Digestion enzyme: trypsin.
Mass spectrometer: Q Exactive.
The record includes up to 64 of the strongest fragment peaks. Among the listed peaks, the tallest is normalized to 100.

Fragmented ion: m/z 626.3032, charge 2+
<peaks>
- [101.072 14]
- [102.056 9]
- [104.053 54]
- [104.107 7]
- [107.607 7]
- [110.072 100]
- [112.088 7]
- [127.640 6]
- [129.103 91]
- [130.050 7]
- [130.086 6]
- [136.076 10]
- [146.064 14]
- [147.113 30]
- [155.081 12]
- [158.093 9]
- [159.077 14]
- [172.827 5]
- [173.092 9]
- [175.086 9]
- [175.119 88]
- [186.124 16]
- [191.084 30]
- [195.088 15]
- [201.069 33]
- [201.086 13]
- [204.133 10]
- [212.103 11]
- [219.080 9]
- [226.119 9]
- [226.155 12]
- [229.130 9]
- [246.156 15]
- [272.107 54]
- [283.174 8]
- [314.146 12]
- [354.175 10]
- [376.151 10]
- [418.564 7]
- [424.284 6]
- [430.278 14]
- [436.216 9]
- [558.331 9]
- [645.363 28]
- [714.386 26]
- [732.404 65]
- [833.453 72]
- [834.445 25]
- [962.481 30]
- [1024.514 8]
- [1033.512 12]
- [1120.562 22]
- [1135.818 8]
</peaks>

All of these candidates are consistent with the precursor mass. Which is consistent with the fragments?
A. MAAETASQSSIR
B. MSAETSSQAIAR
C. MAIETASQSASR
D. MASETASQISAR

B, which is MSAETSSQAIAR. b and y ion matches: 2 for A, 11 for B, 2 for C and 6 for D.

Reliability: almost certain
Labelled peaks: 101.072 imm Q, 102.056 imm E, 104.053 imm M, 112.088 imm R-NH3, 158.093 y1-NH3, 159.077 SA internal, 173.092 AE-CO internal, 175.119 y1, 191.084 a2, 201.069 b2-H2O, 201.086 AE internal, 219.080 b2, 229.130 y2-NH3, 246.156 y2, 272.107 b3-H2O, 430.278 y4, 558.331 y5, 645.363 y6, 714.386 y7-H2O, 732.404 y7, 833.453 y8, 962.481 y9, 1033.512 y10, 1120.562 y11